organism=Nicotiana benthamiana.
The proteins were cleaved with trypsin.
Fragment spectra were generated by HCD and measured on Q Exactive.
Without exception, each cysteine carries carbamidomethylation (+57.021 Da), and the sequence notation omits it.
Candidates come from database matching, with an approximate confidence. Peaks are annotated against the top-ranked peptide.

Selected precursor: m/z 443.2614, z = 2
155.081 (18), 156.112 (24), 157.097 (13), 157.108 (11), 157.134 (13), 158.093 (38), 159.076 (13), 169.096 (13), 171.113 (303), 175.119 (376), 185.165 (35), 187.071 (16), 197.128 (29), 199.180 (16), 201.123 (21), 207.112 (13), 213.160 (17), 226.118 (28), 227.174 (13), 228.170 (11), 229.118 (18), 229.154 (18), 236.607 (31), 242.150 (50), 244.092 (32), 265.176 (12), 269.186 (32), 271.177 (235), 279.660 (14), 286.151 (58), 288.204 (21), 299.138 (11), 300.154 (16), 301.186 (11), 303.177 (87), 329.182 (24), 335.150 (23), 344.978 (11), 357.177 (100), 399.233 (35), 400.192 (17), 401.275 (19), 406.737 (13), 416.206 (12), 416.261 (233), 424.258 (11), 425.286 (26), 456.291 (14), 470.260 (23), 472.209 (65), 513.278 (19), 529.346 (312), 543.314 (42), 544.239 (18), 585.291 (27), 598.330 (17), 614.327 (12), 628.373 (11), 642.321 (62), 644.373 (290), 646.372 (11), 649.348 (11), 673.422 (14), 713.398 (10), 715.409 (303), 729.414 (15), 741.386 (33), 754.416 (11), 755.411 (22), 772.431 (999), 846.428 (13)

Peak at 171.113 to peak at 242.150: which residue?
The distance between the peaks is 71.037, which fits the residue mass of alanine (A), 71.037.

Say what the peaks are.
175.119 is y1 +R, 303.177 is y2 +Q, 416.261 is y3 +I, 529.346 is y4 +I, 265.176 is y4++, 644.373 is y5 +D, 715.409 is y6 +A, 772.431 is y7 +G, 171.113 is b2 +LG, 242.150 is b3 +A, 357.177 is b4 +D, 470.260 is b5 +I, 157.108 is y1-H2O, 158.093 is y1-NH3, 286.151 is y2-NH3, 399.233 is y3-NH3, 754.416 is y7-H2O, 755.411 is y7-NH3, 329.182 is a4, 159.076 is internal AD-CO, 187.071 is internal AD, 199.180 is internal II-CO, 201.123 is internal DI-CO, 227.174 is internal II, 229.118 is internal DI, 244.092 is internal GAD, 300.154 is internal ADI

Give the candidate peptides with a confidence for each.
{"LGADIIQR": "very strong, 99%"}

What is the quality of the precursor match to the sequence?
The calculated value is m/z 443.2613, and the resulting error is +0.3 ppm.

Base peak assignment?
The peak at m/z 772.431 belongs to y7, i.e. the last 7 residues (GADIIQR), charge 1+.